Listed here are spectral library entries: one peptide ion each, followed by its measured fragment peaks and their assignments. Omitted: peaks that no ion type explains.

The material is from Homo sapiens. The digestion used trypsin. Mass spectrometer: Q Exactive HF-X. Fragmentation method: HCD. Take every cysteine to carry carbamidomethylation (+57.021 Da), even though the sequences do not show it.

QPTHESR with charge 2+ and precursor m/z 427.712
110.072	100	imm(H)
175.120	62	y1+
208.110	37	b2-H2O+
209.093	19	b2-NH3+
262.152	55	y2+
264.631	13	y4++
299.173	15	a3+
391.195	29	y3+
418.708	33	parent-H2O++
528.255	11	y4+
629.308	36	y5+
Estimated probability: 98%